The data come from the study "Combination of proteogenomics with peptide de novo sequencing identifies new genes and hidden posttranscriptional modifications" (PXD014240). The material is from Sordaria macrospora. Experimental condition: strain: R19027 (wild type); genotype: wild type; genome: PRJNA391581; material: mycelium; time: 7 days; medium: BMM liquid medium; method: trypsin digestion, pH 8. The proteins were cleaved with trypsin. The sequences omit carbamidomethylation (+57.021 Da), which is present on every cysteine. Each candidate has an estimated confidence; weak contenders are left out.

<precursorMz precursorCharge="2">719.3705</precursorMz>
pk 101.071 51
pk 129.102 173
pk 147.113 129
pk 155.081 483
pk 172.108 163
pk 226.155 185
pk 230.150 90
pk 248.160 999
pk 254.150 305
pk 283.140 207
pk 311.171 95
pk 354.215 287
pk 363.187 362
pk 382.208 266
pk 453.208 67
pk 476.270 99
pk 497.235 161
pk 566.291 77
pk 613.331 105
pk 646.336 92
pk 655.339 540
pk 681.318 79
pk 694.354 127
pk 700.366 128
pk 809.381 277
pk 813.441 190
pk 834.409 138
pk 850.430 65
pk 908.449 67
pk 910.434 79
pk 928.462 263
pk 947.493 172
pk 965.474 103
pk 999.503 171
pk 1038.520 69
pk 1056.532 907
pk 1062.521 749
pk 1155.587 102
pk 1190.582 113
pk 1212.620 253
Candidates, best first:
  GAPGVGADLSHIN[Deamidated]TK [very high]
Formula: C61H100N18O22 | Calculated monoisotopic mass: 1436.7260 Da | Bond coverage: 13 of 14 | Source protein: Malate dehydrogenase (SMACR_08400, A0A8S8ZBS2) | Protein positions: 54-68 | Precursor neutral mass: 1436.726 Da | Residues the ladder does not order: G1-A2
Explained peaks:
pk 101.071 51 "a2"
pk 129.102 173 "y1-H2O"
pk 147.113 129 "y1"
pk 155.081 483 "int(PG)"
pk 172.108 163 "n/a"
pk 226.155 185 "n/a"
pk 230.150 90 "y2-H2O"
pk 248.160 999 "y2"
pk 254.150 305 "int(PGV)"
pk 283.140 207 "b4"
pk 311.171 95 "int(PGVG)"
pk 354.215 287 "a5"
pk 363.187 362 "y3"
pk 382.208 266 "b5"
pk 453.208 67 "int(DLSH)"
pk 476.270 99 "y4"
pk 497.235 161 "int(PGVGAD)"
pk 566.291 77 "n/a"
pk 613.331 105 "y5"
pk 646.336 92 "y13-H2O(2+)"
pk 655.339 540 "y13(2+)"
pk 681.318 79 "n/a"
pk 694.354 127 "n/a"
pk 700.366 128 "y6"
pk 809.381 277 "n/a"
pk 813.441 190 "y7"
pk 834.409 138 "n/a"
pk 850.430 65 "n/a"
pk 908.449 67 "n/a"
pk 910.434 79 "n/a"
pk 928.462 263 "y8"
pk 947.493 172 "n/a"
pk 965.474 103 "n/a"
pk 999.503 171 "y9"
pk 1038.520 69 "y10-H2O"
pk 1056.532 907 "y10"
pk 1062.521 749 "n/a"
pk 1155.587 102 "y11"
pk 1190.582 113 "b13"
pk 1212.620 253 "y12"